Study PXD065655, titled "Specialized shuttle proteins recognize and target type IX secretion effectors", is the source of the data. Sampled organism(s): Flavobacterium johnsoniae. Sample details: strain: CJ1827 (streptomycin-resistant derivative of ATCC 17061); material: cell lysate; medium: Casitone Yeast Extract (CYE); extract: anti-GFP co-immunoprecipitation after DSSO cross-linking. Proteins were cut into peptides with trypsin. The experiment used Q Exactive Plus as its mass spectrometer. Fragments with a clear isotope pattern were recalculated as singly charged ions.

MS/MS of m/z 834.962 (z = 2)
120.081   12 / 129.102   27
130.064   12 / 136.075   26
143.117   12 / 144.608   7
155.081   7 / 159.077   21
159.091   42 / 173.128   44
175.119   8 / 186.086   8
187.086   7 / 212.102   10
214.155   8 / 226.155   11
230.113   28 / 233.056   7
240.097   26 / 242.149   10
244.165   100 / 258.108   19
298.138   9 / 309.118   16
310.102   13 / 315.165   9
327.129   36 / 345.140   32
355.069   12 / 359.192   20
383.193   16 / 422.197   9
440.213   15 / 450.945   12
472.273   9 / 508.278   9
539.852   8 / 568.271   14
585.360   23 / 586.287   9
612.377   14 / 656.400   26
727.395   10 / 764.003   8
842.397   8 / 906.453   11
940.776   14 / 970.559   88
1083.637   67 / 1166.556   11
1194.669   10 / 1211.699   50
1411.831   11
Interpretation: E(+57.02)ASIQISNIALIDPK
Est. probability: 0.60
Alternative assignments: (+57.02)-EASIQISNIALIDPK (0.10)
Neutral mass: 1667.909 Da
Identified fragments (best match): y2 244.17 | y9 970.56 | y10 1083.64 | y11 1211.70 | b3-H2O 327.13 | b3 345.14 | a2 230.11 | y1-H2O 129.10 | b2-H2O 240.10 | y6 656.40 | y5 585.36 | a1 159.08 | y3 359.19 | b2 258.11 | b4-H2O 440.21 | b5-H2O 568.27 | y2-H2O 226.16 | internal-IQ 242.15 | y11-NH3 1194.67 | y4 472.27 | b5 586.29 | internal-ISN 315.17 | internal-IQ-CO 214.16